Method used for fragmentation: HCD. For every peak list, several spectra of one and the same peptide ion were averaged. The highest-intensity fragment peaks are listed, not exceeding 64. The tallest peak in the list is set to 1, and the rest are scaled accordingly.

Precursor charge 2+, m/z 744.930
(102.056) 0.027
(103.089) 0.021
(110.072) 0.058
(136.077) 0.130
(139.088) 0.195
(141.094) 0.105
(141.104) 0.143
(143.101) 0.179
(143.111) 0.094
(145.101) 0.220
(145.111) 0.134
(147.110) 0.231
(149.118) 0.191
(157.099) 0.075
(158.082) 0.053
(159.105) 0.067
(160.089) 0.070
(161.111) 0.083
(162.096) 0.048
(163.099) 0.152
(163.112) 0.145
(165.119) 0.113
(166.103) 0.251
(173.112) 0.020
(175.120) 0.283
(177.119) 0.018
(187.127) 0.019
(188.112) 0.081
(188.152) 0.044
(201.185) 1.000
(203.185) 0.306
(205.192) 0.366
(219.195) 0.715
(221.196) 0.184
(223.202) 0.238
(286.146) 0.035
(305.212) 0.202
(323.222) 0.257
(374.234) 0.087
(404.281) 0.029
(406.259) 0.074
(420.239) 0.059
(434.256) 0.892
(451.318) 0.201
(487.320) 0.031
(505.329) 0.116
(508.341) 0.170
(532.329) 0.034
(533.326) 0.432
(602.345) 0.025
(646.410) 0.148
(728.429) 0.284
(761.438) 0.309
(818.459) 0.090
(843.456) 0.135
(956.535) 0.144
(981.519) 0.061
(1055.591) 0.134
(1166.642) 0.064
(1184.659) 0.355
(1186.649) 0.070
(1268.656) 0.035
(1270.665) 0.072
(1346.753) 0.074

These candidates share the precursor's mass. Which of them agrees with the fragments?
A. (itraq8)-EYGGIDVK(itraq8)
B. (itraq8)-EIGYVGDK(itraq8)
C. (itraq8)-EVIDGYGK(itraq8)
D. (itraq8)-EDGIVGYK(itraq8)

Option C.

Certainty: confident
Interpreted peaks: immonium E = 102.056, immonium Y = 136.077, cleaved tag = 305.212, a1 = 406.259, b1 = 434.256, y1 = 451.318, a2 = 505.329, y2 = 508.341, b2 = 533.326, b3 = 646.410, y4 = 728.429, b4 = 761.438, b5 = 818.459, y5 = 843.456, y6 = 956.535, b6 = 981.519